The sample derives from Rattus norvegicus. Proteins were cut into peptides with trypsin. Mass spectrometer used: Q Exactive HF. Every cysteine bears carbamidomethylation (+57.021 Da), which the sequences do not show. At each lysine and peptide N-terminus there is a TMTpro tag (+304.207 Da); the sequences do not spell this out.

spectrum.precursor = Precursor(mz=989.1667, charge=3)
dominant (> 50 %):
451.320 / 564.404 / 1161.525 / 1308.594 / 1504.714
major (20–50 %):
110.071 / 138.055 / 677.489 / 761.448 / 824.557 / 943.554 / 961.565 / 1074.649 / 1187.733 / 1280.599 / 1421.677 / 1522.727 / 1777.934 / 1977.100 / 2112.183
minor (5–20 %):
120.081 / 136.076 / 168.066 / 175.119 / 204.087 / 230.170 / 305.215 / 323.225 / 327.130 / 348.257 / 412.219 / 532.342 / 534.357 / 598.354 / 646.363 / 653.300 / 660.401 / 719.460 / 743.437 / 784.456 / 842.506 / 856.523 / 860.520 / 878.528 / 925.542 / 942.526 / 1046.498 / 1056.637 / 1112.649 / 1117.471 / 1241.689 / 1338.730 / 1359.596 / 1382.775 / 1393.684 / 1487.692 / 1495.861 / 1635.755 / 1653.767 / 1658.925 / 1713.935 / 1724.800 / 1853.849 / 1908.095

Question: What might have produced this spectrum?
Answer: GFHGNNDDFLTMAECQFIIK [secure]

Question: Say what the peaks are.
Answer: imm(H) = 110.07, imm(F) = 120.08, cleaved tag = 305.22, y(1) = 451.32, y(2) = 564.40, b(3) = 646.36, y(3) = 677.49, y(4) = 824.56, b(7) = 1046.50, y(6) = 1112.65, b(8) = 1161.53, y(7) = 1241.69, a(9) = 1280.60, b(9) = 1308.59, a(10) = 1393.68, b(10) = 1421.68, b(11)-18 = 1504.71, b(11) = 1522.73, b(12)-18 = 1635.76, b(12) = 1653.77, b(13) = 1724.80, b(14) = 1853.85

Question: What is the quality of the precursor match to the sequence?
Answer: Against the calculated m/z of 989.1659, the error is +0.8 ppm.

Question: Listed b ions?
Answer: b3, b7, b8, b9, b10, b11, b12, b13 and b14.

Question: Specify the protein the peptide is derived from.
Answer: Anoctamin (Ano10, A0ABK0LE79), residues 266 to 285.